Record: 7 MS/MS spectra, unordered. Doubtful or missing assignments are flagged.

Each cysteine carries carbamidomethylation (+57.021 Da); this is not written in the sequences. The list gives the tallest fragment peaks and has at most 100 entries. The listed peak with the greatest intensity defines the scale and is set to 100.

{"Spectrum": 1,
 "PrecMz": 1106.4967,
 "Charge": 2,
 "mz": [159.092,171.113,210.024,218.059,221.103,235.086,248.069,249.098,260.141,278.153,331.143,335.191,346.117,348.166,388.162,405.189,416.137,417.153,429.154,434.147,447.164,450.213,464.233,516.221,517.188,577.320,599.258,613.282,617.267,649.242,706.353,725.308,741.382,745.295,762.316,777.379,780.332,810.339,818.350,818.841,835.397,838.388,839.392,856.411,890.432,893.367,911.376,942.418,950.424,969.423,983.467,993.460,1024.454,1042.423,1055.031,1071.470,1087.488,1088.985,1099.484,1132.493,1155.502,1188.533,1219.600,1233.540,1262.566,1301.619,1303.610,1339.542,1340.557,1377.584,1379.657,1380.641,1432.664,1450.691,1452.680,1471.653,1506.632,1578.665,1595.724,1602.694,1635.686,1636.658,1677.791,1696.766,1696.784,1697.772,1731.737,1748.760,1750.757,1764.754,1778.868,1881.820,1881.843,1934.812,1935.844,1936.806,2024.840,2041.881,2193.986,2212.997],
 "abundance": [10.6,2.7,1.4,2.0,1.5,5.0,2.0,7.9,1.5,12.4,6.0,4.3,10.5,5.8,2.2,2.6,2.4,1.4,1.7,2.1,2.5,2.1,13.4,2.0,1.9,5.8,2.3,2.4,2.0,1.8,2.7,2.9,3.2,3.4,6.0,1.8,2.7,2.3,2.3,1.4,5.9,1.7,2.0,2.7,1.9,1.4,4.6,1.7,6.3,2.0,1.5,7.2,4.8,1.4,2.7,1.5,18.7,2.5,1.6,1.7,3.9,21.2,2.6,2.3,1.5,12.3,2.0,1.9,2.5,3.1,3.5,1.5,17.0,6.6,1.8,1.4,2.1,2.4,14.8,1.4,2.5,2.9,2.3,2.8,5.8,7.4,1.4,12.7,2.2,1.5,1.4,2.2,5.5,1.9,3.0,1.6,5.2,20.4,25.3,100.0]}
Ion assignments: 278.153: y2, 464.233: y3, 577.320: y4, 706.353: y5, 835.397: y6, 950.424: y7, 1087.488: y8, 1188.533: y9, 1301.619: y10, 1432.664: y11, 1595.724: y12, 1696.766: y13, 1881.843: y15, 2041.881: y16, 171.113: b2, 331.143: b3, 388.162: b4, 516.221: b5, 617.267: b6, 780.332: b7, 911.376: b8, 1024.454: b9, 1262.566: b11, 1377.584: b12, 1506.632: b13, 1635.686: b14, 818.350: b14++, 1748.760: b15, 1934.812: b16, 260.141: y2-H2O, 2024.840: y16-NH3, 599.258: b6-H2O, 762.316: b7-H2O, 893.367: b8-H2O, 1731.737: b15-NH3, 218.059: int. CG, 346.117: int. CGQ, 447.164: int. CGQT, 159.092: imm. W
Proposed peptide: AVCGQTYMLTHDEELWMK
Confidence: 0.99
Elemental formula: C96H146N24O30S3 | Theoretical neutral mass: 2210.9799 Da | Mass error: -0.5 ppm

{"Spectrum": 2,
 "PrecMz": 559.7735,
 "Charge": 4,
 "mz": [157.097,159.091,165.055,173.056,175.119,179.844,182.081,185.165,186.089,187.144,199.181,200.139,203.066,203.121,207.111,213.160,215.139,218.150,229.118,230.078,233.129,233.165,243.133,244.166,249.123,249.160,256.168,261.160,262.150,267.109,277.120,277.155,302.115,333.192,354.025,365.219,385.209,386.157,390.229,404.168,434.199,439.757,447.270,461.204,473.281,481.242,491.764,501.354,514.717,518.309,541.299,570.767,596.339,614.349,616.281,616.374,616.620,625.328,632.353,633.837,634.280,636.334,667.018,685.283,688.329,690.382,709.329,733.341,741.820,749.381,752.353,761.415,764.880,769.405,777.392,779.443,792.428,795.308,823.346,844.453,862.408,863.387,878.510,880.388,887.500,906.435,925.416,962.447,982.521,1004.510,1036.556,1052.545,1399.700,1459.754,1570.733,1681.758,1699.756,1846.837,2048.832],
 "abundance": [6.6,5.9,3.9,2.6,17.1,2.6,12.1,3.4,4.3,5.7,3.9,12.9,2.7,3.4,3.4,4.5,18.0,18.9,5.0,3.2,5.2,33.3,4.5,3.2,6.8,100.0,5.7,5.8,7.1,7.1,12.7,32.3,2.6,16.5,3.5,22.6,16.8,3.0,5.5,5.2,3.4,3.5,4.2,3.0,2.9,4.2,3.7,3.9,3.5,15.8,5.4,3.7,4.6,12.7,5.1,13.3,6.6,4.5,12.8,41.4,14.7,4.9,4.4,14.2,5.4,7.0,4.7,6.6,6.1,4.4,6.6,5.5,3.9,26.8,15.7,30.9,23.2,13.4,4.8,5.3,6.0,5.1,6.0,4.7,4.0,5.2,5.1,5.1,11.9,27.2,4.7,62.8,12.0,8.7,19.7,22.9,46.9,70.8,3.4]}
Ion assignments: 218.150: y2, 365.219: y3, 792.428: y7, 1052.545: y9, 1570.733: y13, 1699.756: y14, 1846.837: y15, 616.281: y15+++, 277.155: b2, 200.139: y2-H2O, 1681.758: y14-H2O, 249.160: a2, 386.157: int. EHH-H2O, 404.168: int. EHH, 461.204: int. PYAE, 688.329: int. PYAENI, 616.620: y15+++ iso1
Proposed peptide: LYLFEDEHHPYAENIFAK
Confidence: 0.90
Elemental formula: C106H146N24O30 | Theoretical neutral mass: 2235.0637 Da | Mass error: +0.5 ppm | From protein: 39S ribosomal protein L13, mitochondrial (NEMVEDRAFT_v1g194229, A7SWD2)

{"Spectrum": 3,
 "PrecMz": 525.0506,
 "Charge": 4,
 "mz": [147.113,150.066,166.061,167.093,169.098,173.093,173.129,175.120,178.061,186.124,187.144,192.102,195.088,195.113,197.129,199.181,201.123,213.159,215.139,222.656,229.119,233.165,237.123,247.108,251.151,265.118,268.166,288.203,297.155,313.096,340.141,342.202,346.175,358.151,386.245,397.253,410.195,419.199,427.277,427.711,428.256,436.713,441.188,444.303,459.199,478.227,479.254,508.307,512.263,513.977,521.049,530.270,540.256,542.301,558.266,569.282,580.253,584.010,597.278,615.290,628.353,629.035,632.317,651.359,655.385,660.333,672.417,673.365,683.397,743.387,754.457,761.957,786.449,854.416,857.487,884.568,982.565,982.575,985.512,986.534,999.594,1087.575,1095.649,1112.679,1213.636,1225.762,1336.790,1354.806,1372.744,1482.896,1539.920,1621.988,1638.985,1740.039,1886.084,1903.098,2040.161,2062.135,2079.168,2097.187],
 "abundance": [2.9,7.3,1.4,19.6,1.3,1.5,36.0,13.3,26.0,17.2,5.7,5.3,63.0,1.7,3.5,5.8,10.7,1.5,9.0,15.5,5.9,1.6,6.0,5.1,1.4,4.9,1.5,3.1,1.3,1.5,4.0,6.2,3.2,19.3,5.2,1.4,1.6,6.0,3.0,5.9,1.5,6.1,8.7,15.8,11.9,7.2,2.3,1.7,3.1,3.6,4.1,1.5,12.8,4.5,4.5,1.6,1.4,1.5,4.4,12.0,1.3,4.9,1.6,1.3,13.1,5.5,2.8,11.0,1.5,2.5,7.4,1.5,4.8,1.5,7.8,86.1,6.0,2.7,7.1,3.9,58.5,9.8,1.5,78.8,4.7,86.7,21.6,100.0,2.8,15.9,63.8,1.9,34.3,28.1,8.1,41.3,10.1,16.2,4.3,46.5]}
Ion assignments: 175.120: y1, 288.203: y2, 444.303: y3, 222.656: y3++, 672.417: y5, 386.245: y6++, 884.568: y7, 999.594: y8, 1112.679: y9, 1225.762: y10, 1354.806: y11, 1482.896: y12, 1539.920: y13, 513.977: y13+++, 1638.985: y14, 1740.039: y15, 1903.098: y16, 2040.161: y17, 195.088: b2, 358.151: b3, 459.199: b4, 558.266: b5, 615.290: b6, 743.387: b7, 436.713: b8++, 985.512: b9, 427.277: y3-NH3, 542.301: y4-NH3, 655.385: y5-NH3, 754.457: y6-NH3, 982.565: y8-NH3, 1095.649: y9-NH3, 1336.790: y11-H2O, 761.957: y13-NH3++, 1886.084: y16-NH3, 340.141: b3-H2O, 441.188: b4-H2O, 540.256: b5-H2O, 597.278: b6-H2O, 854.416: b8-H2O, 427.711: b8-H2O++, 167.093: a2, 530.270: a5, 2097.187: p, 173.129: int. TV-CO, 186.124: int. GK, 201.123: int. TV, 213.159: int. LV, 229.119: int. ID, 237.123: int. YT-CO, 247.108: int. YT-H2O, 265.118: int. YT, 342.202: int. IID
Proposed peptide: GHYTVGKEIIDLVLDRIR
Confidence: 0.50
Alternative assignments: GHYTVGKELIDLVLDRIR [0.50]

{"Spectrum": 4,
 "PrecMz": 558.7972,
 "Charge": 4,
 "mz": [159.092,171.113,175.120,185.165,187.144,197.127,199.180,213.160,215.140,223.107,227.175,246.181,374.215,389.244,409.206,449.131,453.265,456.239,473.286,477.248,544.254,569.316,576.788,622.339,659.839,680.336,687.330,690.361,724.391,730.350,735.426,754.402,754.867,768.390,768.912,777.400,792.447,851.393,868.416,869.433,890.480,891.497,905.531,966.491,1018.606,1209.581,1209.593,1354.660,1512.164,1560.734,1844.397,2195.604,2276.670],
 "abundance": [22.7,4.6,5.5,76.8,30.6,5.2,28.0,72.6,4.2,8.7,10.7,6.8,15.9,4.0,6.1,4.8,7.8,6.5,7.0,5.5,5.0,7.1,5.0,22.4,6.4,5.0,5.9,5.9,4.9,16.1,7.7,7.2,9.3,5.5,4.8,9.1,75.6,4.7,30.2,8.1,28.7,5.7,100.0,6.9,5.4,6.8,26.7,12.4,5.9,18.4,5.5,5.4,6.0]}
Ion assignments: 175.120: y1, 690.361: y12++, 768.390: y14++, 456.239: b4, 569.316: b5, 754.402: b7, 1209.593: b12
Proposed peptide: MRPALQGVNQGGHELLNLER
Confidence: 0.90
Elemental formula: C94H158N32O29S | Theoretical neutral mass: 2231.1593 Da | Mass error: +0.2 ppm | From protein: Calponin-homology (CH) domain-containing protein (NEMVEDRAFT_v1g211305, A7SF38)

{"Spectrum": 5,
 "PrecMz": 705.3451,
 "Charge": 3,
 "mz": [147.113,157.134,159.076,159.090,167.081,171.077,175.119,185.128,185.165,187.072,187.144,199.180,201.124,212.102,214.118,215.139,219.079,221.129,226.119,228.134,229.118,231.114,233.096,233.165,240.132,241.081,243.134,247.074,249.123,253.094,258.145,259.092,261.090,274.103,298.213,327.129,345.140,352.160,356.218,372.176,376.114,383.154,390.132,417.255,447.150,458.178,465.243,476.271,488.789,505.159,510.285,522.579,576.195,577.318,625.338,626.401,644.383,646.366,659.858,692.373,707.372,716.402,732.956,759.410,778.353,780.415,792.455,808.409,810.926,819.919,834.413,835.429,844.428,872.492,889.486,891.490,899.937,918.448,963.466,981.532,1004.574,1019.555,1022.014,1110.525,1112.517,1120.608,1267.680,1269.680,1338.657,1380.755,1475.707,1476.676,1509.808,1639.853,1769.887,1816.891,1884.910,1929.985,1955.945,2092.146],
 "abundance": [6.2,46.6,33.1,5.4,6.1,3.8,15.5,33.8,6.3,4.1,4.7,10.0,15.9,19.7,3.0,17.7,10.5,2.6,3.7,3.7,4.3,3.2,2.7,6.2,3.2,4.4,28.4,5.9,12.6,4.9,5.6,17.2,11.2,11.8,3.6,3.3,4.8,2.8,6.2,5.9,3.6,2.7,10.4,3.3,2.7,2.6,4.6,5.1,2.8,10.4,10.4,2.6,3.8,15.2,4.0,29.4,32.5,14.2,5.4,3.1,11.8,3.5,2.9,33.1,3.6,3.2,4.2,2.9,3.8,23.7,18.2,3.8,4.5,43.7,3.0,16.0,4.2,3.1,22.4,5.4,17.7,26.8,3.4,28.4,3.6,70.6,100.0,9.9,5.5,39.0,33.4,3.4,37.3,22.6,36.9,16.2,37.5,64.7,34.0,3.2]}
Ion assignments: 175.119: y1, 417.255: y3, 644.383: y5, 759.410: y6, 872.492: y7, 1019.555: y8, 510.285: y8++, 1120.608: y9, 1267.680: y10, 1380.755: y11, 1509.808: y12, 819.919: y13++, 1769.887: y14, 1884.910: y15, 1955.945: y16, 159.076: b2, 345.140: b4, 625.338: y10-H2O++, 810.926: y13-H2O++, 212.102: b3-H2O, 327.129: b4-H2O, 187.072: int. AD, 201.124: int. ID-CO, 215.139: int. EI-CO, 219.079: int. DM-CO, 221.129: int. FT-CO, 228.134: int. NL, 229.118: int. ID, 231.114: int. FT-H2O, 233.096: int. ME-CO, 241.081: int. EE-H2O, 243.134: int. EI, 247.074: int. DM, 249.123: int. FT, 259.092: int. EE, 261.090: int. ME, 274.103: int. SAD, 372.176: int. EEI, 376.114: int. DME, 390.132: int. MEE, 505.159: int. DMEE
Proposed peptide: ASADMEEIFTFIDNLNKR
Confidence: 0.99
Elemental formula: C92H144N24O31S | Theoretical neutral mass: 2113.0150 Da | Mass error: -0.7 ppm | From protein: Dynein heavy chain 5, axonemal (NEMVEDRAFT_v1g165696, A7S2L5)

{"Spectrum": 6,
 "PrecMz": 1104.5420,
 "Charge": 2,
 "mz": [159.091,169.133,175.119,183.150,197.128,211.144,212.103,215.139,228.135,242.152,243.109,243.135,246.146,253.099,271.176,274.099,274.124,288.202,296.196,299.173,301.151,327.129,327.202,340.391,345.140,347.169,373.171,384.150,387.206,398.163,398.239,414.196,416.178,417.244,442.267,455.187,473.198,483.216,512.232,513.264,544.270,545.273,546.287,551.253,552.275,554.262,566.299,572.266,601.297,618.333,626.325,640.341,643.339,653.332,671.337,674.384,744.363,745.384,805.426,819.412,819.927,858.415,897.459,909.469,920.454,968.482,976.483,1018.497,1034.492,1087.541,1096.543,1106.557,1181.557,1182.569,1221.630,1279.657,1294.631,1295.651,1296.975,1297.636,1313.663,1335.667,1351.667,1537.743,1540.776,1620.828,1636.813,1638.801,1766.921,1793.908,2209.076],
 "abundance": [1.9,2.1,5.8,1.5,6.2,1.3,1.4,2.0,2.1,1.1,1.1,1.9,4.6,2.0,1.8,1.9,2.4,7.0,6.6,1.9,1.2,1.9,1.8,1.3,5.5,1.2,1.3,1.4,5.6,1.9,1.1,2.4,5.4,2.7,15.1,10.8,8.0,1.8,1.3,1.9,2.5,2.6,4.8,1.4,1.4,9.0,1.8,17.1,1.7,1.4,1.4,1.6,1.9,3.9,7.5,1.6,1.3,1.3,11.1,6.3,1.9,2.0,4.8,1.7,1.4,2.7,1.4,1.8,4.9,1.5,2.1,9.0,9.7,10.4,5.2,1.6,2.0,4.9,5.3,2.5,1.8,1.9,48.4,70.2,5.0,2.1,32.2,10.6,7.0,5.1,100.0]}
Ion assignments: 175.119: y1, 288.202: y2, 417.244: y3, 546.287: y4, 674.384: y5, 805.426: y6, 920.454: y7, 1034.492: y8, 1181.557: y9, 1351.667: y11, 1537.743: y12, 1636.813: y13, 345.140: b4, 416.178: b5, 473.198: b6, 572.266: b7, 671.337: b8, 271.176: y2-NH3, 327.129: b4-H2O, 398.163: b5-H2O, 455.187: b6-H2O, 554.262: b7-H2O, 544.270: a7, 643.339: a8, 215.139: int. EL-CO, 228.135: int. AGV, 243.135: int. EL, 299.173: int. AAGV, 327.202: int. AGVV, 159.091: imm. W, 1182.569: y9 iso1
Proposed peptide: SADAAGVVWGLFNDMKEELR
Confidence: 0.99
Elemental formula: C97H150N26O31S | Theoretical neutral mass: 2207.0681 Da | Mass error: +0.6 ppm | From protein: Uncharacterized protein (NEMVEDRAFT_v1g248894, A8DVA3)

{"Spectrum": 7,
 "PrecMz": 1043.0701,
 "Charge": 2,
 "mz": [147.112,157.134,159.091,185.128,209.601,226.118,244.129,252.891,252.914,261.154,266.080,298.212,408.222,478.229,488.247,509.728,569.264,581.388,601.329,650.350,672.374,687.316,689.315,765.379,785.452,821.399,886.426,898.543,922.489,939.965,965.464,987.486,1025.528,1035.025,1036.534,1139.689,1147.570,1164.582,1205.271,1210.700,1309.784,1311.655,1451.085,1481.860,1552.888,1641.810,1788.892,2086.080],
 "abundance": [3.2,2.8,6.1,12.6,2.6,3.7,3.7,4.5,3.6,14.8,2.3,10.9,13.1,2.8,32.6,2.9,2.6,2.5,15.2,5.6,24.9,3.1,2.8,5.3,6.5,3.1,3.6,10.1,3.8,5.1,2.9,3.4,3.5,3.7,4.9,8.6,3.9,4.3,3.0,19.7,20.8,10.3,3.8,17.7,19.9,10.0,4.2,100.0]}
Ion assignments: 488.247: y4, 601.329: y5, 672.374: y6, 785.452: y7, 898.543: y8, 1139.689: y10, 1210.700: y11, 1309.784: y12, 1481.860: y14, 1552.888: y15, 687.316: b7-H2O, 226.118: int. ATA-H2O, 244.129: int. ATA, 298.212: int. LIA
Proposed peptide: GCTTLATAVAQLLIALPESR
Confidence: 0.99
Elemental formula: C90H157N25O29S | Theoretical neutral mass: 2084.1300 Da | Mass error: -2.1 ppm

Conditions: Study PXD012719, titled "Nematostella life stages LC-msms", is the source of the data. The sample material stems from Nematostella vectensis. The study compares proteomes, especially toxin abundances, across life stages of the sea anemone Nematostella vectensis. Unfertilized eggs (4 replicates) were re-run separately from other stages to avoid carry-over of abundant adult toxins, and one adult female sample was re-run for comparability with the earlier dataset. Enzymatic digestion was performed using trypsin. Run on Q Exactive. Peaks come from MaxQuant's processed lists, in which most multiply charged fragments are given as 1+.